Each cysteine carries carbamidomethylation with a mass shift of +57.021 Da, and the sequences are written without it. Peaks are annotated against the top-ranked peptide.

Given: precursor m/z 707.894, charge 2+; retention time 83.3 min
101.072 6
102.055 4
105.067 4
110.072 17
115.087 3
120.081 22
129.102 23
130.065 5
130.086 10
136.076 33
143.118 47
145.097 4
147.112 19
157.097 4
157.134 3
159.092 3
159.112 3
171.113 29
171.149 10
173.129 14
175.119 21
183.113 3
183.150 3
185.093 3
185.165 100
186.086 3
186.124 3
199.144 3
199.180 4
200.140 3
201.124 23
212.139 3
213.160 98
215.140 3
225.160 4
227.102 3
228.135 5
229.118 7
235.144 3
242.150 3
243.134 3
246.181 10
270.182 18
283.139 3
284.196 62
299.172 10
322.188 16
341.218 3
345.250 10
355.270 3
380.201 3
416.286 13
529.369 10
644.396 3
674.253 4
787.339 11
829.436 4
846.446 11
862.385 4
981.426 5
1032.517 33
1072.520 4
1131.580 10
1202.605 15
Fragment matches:
  102.055 imm. E
  129.102 y1-H2O
  130.086 y1-NH3
  143.118 int. VA-CO
  147.112 y1
  157.097 int. VG
  171.113 int. VA
  171.149 int. VV-CO
  185.165 a2
  199.144 int. VV
  201.124 int. DI-CO
  213.160 b2
  228.135 int. AVG
  229.118 int. DI
  246.181 y2
  270.182 int. VAV
  284.196 b3
  345.250 y3
  416.286 y4
  529.369 y5
  644.396 y6
  829.436 y8-NH3
  846.446 y8
  1032.517 y10
  1131.580 y11
Interpretation: LVAVGESDDIAVVK
Estimated confidence: 99%
Modified residues: none; Monoisotopic mass: 1413.7715 Da; Matched intensity: 68%; Source protein: magnesium-protoporphyrin IX monomethyl ester (oxidative) cyclase (LOC100805393, I1JMX7); Position in protein: 371-384; Organism: Glycine max; Observed mass: 1413.773 Da

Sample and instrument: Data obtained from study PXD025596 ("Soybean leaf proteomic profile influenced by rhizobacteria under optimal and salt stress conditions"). This sample is of Glycine max origin. Conditions of this sample: material: leaf; setting: growth chamber, vermiculite; time: 28 days after planting. Digestion: trypsin. Which instrument? Q Exactive HF.